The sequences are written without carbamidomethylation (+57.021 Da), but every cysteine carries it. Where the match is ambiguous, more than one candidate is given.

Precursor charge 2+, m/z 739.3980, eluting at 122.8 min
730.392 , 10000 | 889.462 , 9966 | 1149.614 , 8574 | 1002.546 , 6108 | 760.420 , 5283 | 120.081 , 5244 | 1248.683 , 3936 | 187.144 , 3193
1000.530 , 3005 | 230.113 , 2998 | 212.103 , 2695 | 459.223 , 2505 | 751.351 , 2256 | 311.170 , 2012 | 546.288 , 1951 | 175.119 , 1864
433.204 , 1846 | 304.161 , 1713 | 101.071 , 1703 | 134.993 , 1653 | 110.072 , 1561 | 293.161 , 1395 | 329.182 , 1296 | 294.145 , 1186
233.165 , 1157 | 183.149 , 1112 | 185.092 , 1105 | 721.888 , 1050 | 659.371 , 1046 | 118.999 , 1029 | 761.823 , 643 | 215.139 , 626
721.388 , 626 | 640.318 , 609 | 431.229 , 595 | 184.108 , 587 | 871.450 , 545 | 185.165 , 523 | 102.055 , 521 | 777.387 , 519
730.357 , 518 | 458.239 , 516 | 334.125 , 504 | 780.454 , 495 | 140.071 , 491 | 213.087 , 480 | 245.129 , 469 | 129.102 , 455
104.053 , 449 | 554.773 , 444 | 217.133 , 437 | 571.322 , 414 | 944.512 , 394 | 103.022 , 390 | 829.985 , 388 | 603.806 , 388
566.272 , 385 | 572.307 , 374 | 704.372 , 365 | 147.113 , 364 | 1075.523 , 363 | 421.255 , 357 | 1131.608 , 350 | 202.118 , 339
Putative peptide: QTVFIETLIEER (almost certain)
PTMs: none
Monoisotopic mass: 1476.7824 Da
Backbone bonds with an ion: 10 of 11
From protein: Zinc finger protein 12 (ZNF12, P17014)
Taxon: Homo sapiens
Ion assignments: 101.071 -> a1, 102.055 -> imm. E, 120.081 -> imm. F, 175.119 -> y1, 187.144 -> int(TL-CO), 202.118 -> a2, 212.103 -> b2-H2O, 213.087 -> b2-NH3, 215.139 -> int(TL), 230.113 -> b2, 304.161 -> y2, 311.170 -> b3-H2O, 329.182 -> b3, 433.204 -> y3, 458.239 -> b4-H2O, 459.223 -> b4-NH3, 546.288 -> y4, 571.322 -> b5-H2O, 572.307 -> b5-NH3, 659.371 -> y5, 730.392 -> precursor-H2O 2+, 760.420 -> y6, 871.450 -> y7-H2O, 889.462 -> y7, 1002.546 -> y8, 1131.608 -> y9-H2O, 1149.614 -> y9, 1248.683 -> y10

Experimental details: Source organism: Homo sapiens. Experimental condition: strain: U2OS; material: cells; extract: SUMO-modified peptides enriched; method: Q Exactive HF, unfractionated; fraction: unfractionated. Protease used: trypsin. The experiment used HCD for fragmentation.